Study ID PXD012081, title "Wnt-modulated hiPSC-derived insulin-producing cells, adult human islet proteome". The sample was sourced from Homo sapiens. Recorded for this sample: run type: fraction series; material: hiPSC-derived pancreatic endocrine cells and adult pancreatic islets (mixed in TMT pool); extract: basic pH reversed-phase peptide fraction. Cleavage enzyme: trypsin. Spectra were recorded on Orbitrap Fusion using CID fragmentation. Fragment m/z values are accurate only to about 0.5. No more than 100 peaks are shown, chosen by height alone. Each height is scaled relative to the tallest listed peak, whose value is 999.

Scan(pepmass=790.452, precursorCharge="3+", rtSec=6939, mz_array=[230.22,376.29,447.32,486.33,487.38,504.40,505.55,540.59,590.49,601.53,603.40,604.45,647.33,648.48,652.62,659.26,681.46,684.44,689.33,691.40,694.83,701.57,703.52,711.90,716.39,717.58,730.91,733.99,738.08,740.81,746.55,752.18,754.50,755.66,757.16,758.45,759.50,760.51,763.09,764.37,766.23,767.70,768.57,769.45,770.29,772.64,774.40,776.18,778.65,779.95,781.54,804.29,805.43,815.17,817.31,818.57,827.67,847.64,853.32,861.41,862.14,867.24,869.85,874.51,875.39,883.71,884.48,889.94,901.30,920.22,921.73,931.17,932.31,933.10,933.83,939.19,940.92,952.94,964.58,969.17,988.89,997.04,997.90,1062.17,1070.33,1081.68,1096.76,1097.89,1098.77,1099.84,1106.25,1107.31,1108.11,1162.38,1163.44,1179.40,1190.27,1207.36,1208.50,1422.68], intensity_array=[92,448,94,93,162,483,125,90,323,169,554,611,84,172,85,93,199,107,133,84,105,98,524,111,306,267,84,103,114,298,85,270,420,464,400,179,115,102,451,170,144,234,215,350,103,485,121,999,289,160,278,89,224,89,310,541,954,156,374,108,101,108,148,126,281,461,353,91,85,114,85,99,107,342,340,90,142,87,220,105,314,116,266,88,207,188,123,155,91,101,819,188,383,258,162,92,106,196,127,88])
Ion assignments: 376.29: y1 +K(tmt) | 504.40: y2 +Q | 603.40: y3 +V | 716.39: y4 +L | 817.31: y5 +T | 964.58: y6 +F | 861.41: y14^2 | 648.48: b3 +(tmt)-YVR | 540.59: b8^2 | 604.45: b9^2 +Q | 703.52: b11^2 +PT | 827.67: b13^2 +FT | 933.83: b15^2 +LV | 997.90: b16^2 +Q | 486.33: y2-18 | 818.57: b13-18^2 | 505.55: y2+i
Best hit: (tmt)-YVRPGGGYQPTFTLVQK(tmt)
Certainty: 0.99
Share of listed intensity explained: 27% | Backbone bonds with an ion: 9 of 16 | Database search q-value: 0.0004 | Taxon: Homo sapiens | Neutral mass: 2368.334 Da | Order not fixed by the main ion series: Y1-R3, P4-Y8, P10-T11